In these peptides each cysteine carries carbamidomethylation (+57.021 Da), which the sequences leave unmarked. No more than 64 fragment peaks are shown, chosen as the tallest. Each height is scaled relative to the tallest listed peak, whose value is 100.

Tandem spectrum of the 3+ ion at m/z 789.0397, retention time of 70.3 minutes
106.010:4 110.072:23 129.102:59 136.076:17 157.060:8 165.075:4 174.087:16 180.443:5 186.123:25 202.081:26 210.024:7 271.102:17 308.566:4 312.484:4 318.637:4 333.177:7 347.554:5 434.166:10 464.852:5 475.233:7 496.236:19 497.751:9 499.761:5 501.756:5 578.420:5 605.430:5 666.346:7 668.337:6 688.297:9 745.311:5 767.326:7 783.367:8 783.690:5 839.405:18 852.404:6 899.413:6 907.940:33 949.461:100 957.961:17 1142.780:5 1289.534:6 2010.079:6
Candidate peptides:
- NSSYVHGGLDSNGKPADAVYGQ(deam)K | probable
Mods: deamidation on Q22
Monoisotopic mass: 2364.0982 Da
Mass error: -0.4 ppm
Protein: Ras GTPase-activating protein-binding protein 1 (G3BP1, Q13283)
Residues the ladder does not order: N1-S2, S3-V5, G7-D10, S11-K14, A16-D17, A18-V19, G21-K23
Peaks accounted for:
110.072 H immonium
129.102 y(1)-H2O
136.076 Y immonium
174.087 a(2)
186.123 internal GK
202.081 b(2)
271.102 b(3)-H2O
333.177 y(3)
434.166 b(4)-H2O
475.233 y(9)^2+
496.236 y(4)
666.346 y(6)
668.337 y(13)^2+
688.297 b(6)
783.367 precursor-NH3^3+
839.405 y(17)^2+
852.404 y(8)
899.413 y(18)-NH3^2+
907.940 y(18)^2+
949.461 y(9)

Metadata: Taxonomy: Homo sapiens. The sample: material: cultured cells; method: SILAC triplex (light, medium, heavy), Q Exactive HCD DDA; mixed cell types: embryonic stem cells, embryonic stem cell-derived MSC, bone marrow-derived MSC; extract: nuclear protein fraction; fraction: 7. Proteins were digested with trypsin. Fragmentation method: HCD.